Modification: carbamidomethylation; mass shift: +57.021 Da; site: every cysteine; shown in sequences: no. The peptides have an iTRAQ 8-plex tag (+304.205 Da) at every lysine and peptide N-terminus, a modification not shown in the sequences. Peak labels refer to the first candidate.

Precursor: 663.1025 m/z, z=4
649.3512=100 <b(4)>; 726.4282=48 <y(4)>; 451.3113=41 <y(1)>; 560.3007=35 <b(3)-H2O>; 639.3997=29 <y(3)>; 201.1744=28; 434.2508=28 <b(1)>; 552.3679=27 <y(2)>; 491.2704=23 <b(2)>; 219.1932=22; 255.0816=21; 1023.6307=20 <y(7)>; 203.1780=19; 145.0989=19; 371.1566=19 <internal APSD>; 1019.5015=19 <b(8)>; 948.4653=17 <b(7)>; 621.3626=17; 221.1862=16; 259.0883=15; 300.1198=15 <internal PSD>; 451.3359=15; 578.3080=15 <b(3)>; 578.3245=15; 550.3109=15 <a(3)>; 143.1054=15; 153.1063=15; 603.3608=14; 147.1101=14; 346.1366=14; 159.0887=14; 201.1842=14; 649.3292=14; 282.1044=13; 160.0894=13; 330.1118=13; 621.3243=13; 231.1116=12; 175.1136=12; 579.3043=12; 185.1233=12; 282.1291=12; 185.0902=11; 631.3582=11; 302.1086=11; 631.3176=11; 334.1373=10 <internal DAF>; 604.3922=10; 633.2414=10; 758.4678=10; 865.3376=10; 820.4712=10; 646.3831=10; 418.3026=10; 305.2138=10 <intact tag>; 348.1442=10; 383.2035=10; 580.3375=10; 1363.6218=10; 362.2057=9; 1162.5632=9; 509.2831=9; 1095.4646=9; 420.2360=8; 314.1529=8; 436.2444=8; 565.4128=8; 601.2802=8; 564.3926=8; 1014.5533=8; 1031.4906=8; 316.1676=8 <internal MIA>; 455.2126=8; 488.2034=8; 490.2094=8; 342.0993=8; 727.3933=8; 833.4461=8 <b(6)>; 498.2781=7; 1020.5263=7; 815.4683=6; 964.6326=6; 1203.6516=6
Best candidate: EGSAPSDAFDTMIALLSSTK 0.99
Formula: C101[13C]14H189N27[15N]2O39S
Calculated monoisotopic mass: 2648.3829 Da
Error: -0.7 ppm
Cleavages seen: 12 of 19
Order not fixed by the main ion series: P5-S6, F9-I13, A14-L16

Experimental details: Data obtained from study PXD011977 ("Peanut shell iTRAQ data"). Origin (species): Arachis hypogaea. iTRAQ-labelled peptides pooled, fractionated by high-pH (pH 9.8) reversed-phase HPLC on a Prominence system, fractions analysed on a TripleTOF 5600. The protease here was trypsin. MS instrument: TripleTOF 5600.